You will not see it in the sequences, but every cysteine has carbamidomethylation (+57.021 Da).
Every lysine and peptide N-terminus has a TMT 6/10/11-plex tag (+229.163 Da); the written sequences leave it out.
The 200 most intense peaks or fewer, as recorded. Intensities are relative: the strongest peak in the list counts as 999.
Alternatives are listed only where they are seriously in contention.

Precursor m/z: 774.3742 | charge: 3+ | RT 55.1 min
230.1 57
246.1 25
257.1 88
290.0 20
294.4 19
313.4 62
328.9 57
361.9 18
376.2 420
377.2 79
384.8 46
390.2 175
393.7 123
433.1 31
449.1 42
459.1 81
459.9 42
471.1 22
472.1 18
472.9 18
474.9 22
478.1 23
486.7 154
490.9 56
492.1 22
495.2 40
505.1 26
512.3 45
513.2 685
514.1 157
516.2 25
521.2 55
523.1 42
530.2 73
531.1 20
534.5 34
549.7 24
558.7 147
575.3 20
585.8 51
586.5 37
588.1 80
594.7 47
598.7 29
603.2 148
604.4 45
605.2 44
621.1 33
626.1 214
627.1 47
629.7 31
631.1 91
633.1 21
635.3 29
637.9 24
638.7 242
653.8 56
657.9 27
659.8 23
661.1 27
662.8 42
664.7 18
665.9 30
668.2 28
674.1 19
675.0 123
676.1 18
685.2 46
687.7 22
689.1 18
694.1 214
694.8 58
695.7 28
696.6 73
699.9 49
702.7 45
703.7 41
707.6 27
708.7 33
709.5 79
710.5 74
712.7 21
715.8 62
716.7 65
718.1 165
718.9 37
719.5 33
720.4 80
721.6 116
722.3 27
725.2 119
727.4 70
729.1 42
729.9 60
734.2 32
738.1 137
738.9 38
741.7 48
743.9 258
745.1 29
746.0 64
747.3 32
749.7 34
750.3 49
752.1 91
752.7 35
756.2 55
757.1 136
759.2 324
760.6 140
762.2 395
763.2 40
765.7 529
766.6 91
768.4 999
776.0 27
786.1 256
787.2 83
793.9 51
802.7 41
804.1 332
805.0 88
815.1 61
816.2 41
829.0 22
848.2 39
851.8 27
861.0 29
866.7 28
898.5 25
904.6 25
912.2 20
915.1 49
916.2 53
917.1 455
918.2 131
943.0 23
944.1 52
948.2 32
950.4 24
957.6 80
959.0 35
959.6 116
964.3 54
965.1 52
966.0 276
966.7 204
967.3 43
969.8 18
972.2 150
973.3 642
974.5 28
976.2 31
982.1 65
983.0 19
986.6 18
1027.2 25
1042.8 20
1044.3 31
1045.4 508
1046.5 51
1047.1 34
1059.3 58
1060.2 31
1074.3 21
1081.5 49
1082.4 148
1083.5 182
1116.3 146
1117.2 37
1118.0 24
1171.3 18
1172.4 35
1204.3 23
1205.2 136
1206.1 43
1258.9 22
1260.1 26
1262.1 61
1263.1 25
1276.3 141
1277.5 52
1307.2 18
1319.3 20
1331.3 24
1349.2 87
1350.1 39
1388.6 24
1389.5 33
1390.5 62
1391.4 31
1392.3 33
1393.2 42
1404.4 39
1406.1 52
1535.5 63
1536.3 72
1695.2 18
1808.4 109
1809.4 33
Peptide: CPTSEIQCGSGECIHK, confident, 99%
Explained intensity: 43%; Bond coverage: 12 of 15; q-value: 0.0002; Neutral mass: 2320.101 Da; Order taken from the database: P2-T3, S4-E5, G11-E12
Peak identities:
257.1	y2++
376.2	y1
377.2	y1 iso1
390.2	b1
393.7	y4++
459.1	a2 or b6++
486.7	y6++
513.2	y2
514.1	y2 iso1
558.7	y8++
588.1	b3
603.2	b8++
626.1	y3
627.1	y3 iso1
638.7	y9++
675.0	b4 or b10++
759.2	y11++
786.1	y4 or b5-H2O
804.1	b5
805.0	b5 iso1
917.1	b6
918.2	b6 iso1
966.0	y15++
972.2	y6
973.3	b15++
1045.4	b7
1046.5	b7 iso1
1059.3	y7
1060.2	y7 iso1
1116.3	y8
1117.2	y8 iso1
1205.2	b8
1206.1	b8 iso1
1276.3	y9
1349.2	b10
1350.1	b10 iso1
1404.4	y10
1535.5	b12
1536.3	b12 iso1
1808.4	b14
1809.4	b14 iso1

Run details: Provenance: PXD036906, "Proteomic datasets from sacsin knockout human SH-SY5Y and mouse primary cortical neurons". Sampled organism(s): Mus musculus. Digest: trypsin. Fragmentation was carried out by CID. Fragment tolerance: 0.5 m/z.